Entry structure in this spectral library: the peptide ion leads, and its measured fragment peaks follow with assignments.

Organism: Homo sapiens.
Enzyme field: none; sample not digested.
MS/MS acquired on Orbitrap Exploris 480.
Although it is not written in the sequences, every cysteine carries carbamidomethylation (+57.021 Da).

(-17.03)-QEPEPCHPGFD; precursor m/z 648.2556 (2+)
102.055 = 27 immonium E, 110.072 = 95 immonium H,
115.087 = 21, 120.081 = 60 immonium F,
129.103 = 100, 134.045 = 31 y1,
136.076 = 27, 143.071 = 48,
146.081 = 20, 160.043 = 104,
161.027 = 50, 178.054 = 301,
185.080 = 29, 192.015 = 30,
192.999 = 19, 195.078 = 25,
199.108 = 283 internal-EP-CO, 203.091 = 33,
210.026 = 94, 213.088 = 23 a2,
227.103 = 584 internal-EP, 235.120 = 20 internal-HP,
241.083 = 37 b2, 258.092 = 21 internal-PC,
281.114 = 31 y2, 292.131 = 23,
302.152 = 26 internal-PGF, 304.142 = 32,
338.136 = 150 b3, 364.072 = 18,
395.151 = 163 internal-PCH, 415.170 = 222 y7 2+,
435.189 = 224 y4, 439.187 = 20,
447.700 = 21, 461.699 = 31,
467.177 = 35 b4, 487.051 = 22,
488.034 = 21, 519.209 = 83 y9-H2O 2+,
528.218 = 504 y9 2+, 549.229 = 24 internal-PCHPG,
554.231 = 26, 572.248 = 85 y5,
593.255 = 18, 621.243 = 65 internal-PEPCH,
634.900 = 31, 643.350 = 21,
668.300 = 25, 678.006 = 19,
696.291 = 54 internal-PCHPGF, 697.303 = 18,
713.866 = 26, 732.273 = 28 y6,
754.058 = 30, 754.388 = 22,
778.420 = 34, 806.428 = 31,
811.308 = 24, 829.332 = 999 y7,
940.358 = 38 b8-H2O, 958.374 = 58 b8,
959.364 = 22, 1055.424 = 48 y9
Est. probability: 99%

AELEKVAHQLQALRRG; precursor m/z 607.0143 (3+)
102.055 = 15 immonium E, 129.102 = 51,
155.082 = 11, 173.092 = 85 a2,
201.087 = 155 b2, 215.139 = 16 internal-EL-CO,
223.119 = 36, 240.135 = 25,
243.134 = 25 internal-EL, 314.171 = 49 b3,
362.171 = 13, 443.213 = 23 b4,
459.613 = 27, 471.287 = 11 y8 2+,
478.220 = 11, 493.209 = 16,
494.216 = 51, 495.168 = 29,
496.626 = 21, 502.628 = 33 y13 3+,
504.309 = 11, 539.817 = 37 y9 2+,
540.321 = 218 y14 3+, 549.272 = 17,
550.245 = 180, 551.230 = 999,
571.219 = 25, 575.334 = 145 y10 2+,
577.331 = 32, 582.345 = 10,
583.335 = 67 y15 3+, 586.997 = 11,
589.231 = 54, 595.008 = 13,
595.339 = 25, 601.012 = 23 prec-H2O 3+,
601.344 = 75 prec-NH3 3+, 624.869 = 212 y11 2+,
670.377 = 18 b6, 680.409 = 14 y12-NH3 2+,
680.900 = 11, 688.917 = 214 y12 2+,
744.933 = 27, 753.437 = 226 y13 2+,
801.470 = 15 y14-NH3 2+, 801.975 = 19 y14-NH3 2+ isotope,
809.980 = 213 y14 2+, 874.499 = 14 y15 2+
Est. probability: 99%